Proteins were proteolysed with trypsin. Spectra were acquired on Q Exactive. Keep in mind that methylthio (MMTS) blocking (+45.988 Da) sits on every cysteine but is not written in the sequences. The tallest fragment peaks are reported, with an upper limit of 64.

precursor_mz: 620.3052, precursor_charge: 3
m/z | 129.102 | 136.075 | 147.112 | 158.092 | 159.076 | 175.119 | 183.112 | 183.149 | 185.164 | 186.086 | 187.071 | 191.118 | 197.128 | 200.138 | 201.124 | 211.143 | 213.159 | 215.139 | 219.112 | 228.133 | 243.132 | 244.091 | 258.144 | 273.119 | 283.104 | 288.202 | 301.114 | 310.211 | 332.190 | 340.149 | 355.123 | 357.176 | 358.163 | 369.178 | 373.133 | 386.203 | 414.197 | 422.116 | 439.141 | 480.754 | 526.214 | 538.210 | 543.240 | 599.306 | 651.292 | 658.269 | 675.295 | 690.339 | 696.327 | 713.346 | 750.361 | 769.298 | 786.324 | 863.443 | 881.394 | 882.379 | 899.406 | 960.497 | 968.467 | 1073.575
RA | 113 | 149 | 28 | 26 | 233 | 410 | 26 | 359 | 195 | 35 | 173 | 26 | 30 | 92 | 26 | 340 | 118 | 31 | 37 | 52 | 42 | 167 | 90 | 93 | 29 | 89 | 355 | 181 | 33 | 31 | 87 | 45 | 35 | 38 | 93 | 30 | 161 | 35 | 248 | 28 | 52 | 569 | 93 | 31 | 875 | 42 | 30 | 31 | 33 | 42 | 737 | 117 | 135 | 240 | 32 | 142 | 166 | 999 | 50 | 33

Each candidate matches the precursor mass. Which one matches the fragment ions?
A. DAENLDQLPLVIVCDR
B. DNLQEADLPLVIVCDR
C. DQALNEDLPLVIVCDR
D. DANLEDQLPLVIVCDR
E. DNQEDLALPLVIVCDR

D: DANLEDQLPLVIVCDR. The b and y ion matches total 14 for A, 11 for B, 12 for C, 16 for D and 11 for E.

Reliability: 0.99
What each peak is: 960.497 [y8], 651.292 [y5], 750.361 [y6], 538.210 [y4], 175.119 [y1], 183.149 [int LP-CO], 301.114 [b3], 211.143 [int LP], 439.141 [y3], 863.443 [y7], 159.076 [a2], 185.164 [int LV-CO], 310.211 [int PLV], 187.071 [b2], 244.091 [int DQ], 899.406 [b8], 414.197 [b4], 882.379 [b8-NH3], 786.324 [b7], 213.159 [int LV], 769.298 [b7-NH3], 273.119 [a3], 373.133 [int EDQ], 543.240 [b5], 200.138 [int NL-CO], 355.123 [int EDQ-H2O], 526.214 [b5-NH3], 228.133 [int NL], 357.176 [int NLE], 658.269 [b6], 243.132 [int LE], 358.163 [int LED], 186.086 [int AN], 422.116 [y3-NH3], 1073.575 [y9], 881.394 [b8-H2O], 340.149 [int LED-H2O], 215.139 [int LE-CO], 386.203 [a4], 283.104 [b3-H2O], 480.754 [y8++], 158.092 [y1-NH3]